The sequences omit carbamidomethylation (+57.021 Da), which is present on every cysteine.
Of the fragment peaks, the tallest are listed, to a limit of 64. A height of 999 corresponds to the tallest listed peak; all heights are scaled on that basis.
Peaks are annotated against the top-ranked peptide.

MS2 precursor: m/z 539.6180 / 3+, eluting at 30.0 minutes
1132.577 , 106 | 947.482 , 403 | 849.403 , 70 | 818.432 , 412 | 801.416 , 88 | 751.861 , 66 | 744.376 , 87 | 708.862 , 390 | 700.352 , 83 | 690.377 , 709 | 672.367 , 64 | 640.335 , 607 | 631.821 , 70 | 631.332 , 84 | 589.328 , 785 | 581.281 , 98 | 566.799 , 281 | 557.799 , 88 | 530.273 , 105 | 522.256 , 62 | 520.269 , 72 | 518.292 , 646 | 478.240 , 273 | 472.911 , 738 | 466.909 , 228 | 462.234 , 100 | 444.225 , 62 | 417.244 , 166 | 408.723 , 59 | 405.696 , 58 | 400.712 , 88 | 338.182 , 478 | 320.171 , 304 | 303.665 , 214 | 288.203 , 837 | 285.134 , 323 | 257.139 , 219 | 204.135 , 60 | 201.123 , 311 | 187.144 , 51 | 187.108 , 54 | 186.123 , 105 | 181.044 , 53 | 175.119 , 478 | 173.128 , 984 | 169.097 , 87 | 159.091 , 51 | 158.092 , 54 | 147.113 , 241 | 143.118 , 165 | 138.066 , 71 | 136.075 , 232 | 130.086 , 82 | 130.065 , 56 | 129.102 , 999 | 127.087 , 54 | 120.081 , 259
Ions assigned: 175.12 is y1 | 288.20 is y2 | 417.24 is y3 | 518.29 is y4 | 947.48 is y8 | 566.80 is y10 2+ | 640.34 is y11 2+ | 708.86 is y12 2+ | 472.91 is y12 3+ | 201.12 is b2 | 338.18 is b3 | 158.09 is y1-NH3 | 557.80 is y10-H2O 2+ | 631.33 is y11-H2O 2+ | 631.82 is y11-NH3 2+ | 700.35 is y12-NH3 2+ | 320.17 is b3-H2O | 173.13 is a2 | 186.12 is int(GK) | 257.14 is int(HF-CO) | 285.13 is int(HF) | 120.08 is imm. F
Interpretation: SLHFGKAQTETEIR
Match confidence: toss-up
Not ruled out: SLHFGKAQTETELR, toss-up
The sequence fits with Ile and with Leu.
Observed mass: 1615.832 Da

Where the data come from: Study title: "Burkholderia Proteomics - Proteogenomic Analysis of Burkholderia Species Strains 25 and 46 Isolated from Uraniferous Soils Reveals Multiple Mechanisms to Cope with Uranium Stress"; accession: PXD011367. In terms of species, the sample is from Burkholderia sp. H5.7(2011). Peptides were generated by digestion with trypsin. Mass spectrometer used: Q Exactive.